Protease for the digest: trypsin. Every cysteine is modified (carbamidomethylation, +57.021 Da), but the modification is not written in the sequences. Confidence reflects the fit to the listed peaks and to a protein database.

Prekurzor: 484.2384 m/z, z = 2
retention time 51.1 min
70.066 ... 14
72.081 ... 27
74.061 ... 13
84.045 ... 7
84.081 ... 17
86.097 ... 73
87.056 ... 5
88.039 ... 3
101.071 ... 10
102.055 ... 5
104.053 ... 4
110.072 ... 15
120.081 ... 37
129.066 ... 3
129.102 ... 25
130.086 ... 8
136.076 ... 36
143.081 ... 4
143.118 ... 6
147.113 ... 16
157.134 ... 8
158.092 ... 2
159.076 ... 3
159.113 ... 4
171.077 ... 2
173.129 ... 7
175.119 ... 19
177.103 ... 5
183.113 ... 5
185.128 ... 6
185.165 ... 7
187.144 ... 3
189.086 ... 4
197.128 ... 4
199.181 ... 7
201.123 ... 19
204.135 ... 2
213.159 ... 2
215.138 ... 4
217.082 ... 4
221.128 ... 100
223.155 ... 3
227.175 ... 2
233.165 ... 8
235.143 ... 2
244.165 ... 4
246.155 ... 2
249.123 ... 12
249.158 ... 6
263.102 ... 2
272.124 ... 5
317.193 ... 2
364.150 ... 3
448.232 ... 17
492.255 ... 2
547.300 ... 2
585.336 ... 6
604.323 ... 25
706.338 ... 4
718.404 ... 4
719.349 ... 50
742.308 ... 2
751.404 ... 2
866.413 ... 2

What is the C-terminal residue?
That is arginine (R).

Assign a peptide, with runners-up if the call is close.
TFDGVMAAR
Confidence: 0.99
Runners-up: nothing close

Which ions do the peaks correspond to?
[(175.119, "y1"), (246.155, "y2"), (317.193, "y3"), (448.232, "y4"), (547.300, "y5"), (604.323, "y6"), (719.349, "y7"), (866.413, "y8"), (249.123, "b2"), (364.150, "b3"), (158.092, "y1-NH3"), (74.061, "a1"), (221.128, "a2"), (143.081, "internal-AA"), (263.102, "internal-FD"), (272.124, "internal-DGV"), (72.081, "V immonium"), (88.039, "D immonium"), (104.053, "M immonium"), (120.081, "F immonium")]

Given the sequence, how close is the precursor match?
The calculated value is m/z 484.2369, and the resulting error is +3.0 ppm.